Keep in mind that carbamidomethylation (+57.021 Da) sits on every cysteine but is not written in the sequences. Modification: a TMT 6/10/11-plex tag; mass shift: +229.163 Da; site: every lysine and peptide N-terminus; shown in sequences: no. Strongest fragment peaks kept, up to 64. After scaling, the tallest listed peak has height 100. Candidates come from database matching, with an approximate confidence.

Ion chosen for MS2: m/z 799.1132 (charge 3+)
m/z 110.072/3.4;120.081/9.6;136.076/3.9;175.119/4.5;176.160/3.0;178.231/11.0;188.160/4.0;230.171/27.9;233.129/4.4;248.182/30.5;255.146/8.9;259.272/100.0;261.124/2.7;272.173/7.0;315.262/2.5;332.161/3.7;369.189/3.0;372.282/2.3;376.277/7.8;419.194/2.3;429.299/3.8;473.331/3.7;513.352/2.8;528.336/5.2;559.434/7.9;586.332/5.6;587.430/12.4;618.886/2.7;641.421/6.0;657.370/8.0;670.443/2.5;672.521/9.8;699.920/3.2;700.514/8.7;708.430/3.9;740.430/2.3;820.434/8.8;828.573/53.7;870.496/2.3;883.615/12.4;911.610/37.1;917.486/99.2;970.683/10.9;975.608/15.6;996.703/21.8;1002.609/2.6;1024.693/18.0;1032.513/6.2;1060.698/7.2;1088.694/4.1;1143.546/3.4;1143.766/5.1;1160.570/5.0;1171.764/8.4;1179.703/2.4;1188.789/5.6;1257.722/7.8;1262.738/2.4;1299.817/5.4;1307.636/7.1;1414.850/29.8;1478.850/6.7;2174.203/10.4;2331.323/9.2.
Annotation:
m/z 175.12: y1+ +R
m/z 272.17: y2+ +P
m/z 586.33: y5+ +SLN
m/z 657.37: y6+ +A
m/z 820.43: y7+ +Y
m/z 917.49: y8+ +P
m/z 1032.51: y9+ +D
m/z 1160.57: y10+ +Q
m/z 1307.64: y11+ +F
m/z 587.43: b1+ +K
m/z 700.51: b2+ +L
m/z 828.57: b3+ +Q
m/z 975.61: b4+ +M(ox)
m/z 1088.69: b5+ +I
m/z 1478.85: b8+ +FQD
m/z 255.15: y2-NH3+
m/z 369.19: y3-NH3+
m/z 1143.55: y10-NH3+
m/z 911.61: b4-CH4SO+
m/z 1024.69: b5-CH4SO+
m/z 1171.76: b6-CH4SO+
m/z 1299.82: b7-CH4SO+
m/z 1414.85: b8-CH4SO+
m/z 559.43: a1+
m/z 672.52: a2+
m/z 1060.70: a5+
m/z 233.13: internal-PY-CO
m/z 261.12: internal-PY
m/z 332.16: internal-PYA
m/z 419.19: internal-PYAS
m/z 120.08: F immonium
m/z 136.08: Y immonium
m/z 230.17: cleaved tag
Interpretation: KLQM(ox)IFQDPYASLNPR (prob. 0.99)
PTMs: oxidation on M4
Elemental formula: C103[13C]8H177N25[15N]2O29S
Intensity explained: 60%
Backbone bonds with an ion: 13 of 15
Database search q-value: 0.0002
Organism: Bacillus subtilis
Stretches of unproven order: S12-N14

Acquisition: Organism(s): Bacillus subtilis PY79. Sample details: strain: PY79; material: mature spores; extract: high pH reversed-phase peptide fraction; fraction: 7. Peptides were produced with trypsin as the protease. What were the spectra measured on? Orbitrap Fusion.